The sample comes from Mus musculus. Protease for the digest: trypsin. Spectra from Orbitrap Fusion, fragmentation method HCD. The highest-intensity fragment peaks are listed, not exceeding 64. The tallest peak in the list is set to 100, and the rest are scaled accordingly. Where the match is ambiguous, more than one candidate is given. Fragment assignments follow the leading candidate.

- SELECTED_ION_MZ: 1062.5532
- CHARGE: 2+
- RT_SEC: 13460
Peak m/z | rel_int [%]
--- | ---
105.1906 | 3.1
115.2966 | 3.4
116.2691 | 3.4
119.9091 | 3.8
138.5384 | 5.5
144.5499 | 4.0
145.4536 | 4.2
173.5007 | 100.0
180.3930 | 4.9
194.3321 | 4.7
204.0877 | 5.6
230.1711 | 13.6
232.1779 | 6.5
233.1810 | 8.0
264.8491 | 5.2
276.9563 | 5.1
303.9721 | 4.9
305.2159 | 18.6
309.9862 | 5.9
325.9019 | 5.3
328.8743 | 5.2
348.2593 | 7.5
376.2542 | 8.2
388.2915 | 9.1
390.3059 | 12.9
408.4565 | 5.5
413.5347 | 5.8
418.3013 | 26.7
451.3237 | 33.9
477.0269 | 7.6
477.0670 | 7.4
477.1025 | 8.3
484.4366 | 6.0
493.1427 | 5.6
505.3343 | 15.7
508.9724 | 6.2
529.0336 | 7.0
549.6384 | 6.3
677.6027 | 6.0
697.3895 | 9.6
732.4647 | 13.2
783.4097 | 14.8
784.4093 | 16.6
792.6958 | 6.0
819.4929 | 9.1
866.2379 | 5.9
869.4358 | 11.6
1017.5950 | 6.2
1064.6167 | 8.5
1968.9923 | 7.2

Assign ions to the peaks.
tag ion at 305.2159 | a1 at 390.3059 | b1 at 418.3013 | y1 at 451.3237 | b2 at 505.3343 | y3 at 697.3895 | b4 at 732.4647 | b5 at 819.4929 | y5 at 869.4358

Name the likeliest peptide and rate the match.
[+304.2071]-ISLNSLC[+57.0215]YGDMDK[+304.2071]
ID confidence: confident
Also possible: none